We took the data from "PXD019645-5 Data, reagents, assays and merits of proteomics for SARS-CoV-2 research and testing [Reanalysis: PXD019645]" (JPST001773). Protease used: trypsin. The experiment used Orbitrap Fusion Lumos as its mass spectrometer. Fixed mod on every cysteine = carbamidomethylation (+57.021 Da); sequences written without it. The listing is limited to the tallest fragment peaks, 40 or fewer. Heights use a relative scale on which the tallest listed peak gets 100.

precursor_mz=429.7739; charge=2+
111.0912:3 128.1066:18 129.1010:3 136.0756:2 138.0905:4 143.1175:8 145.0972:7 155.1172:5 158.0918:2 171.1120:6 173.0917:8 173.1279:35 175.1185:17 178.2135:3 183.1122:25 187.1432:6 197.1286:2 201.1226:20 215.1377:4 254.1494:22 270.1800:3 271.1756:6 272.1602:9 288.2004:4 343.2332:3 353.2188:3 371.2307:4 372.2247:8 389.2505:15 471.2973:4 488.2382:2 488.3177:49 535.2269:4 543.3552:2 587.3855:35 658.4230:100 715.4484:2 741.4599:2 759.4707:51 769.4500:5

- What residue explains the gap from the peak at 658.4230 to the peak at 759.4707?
  The observed gap, 101.0477, agrees with the residue mass of threonine (T), 101.0477.

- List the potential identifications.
  1) VTAVVTLR	99%

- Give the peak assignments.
  143.1175: int(AV-CO); 145.0972: int(TA-CO); 158.0918: y1-NH3; 171.1120: int(AV); 173.0917: int(TA); 173.1279: a2; 175.1185: y1; 183.1122: b2-H2O; 187.1432: int(TL-CO); 197.1286: int(TL-H2O); 201.1226: b2; 215.1377: int(TL); 254.1494: b3-H2O; 270.1800: int(AVV); 271.1756: y2-NH3; 272.1602: b3; 288.2004: y2; 343.2332: a4; 353.2188: b4-H2O; 371.2307: b4; 372.2247: y3-NH3; 389.2505: y3; 488.3177: y4; 587.3855: y5; 658.4230: y6; 741.4599: y7-H2O; 759.4707: y7

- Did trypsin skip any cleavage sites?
  Missed cleavages: none.

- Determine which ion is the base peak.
  Peak m/z 658.4230 -> y6: the last 6 residues (AVVTLR), charge 1+.

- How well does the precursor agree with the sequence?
  With a calculated m/z of 429.7740, the error comes to -0.2 ppm.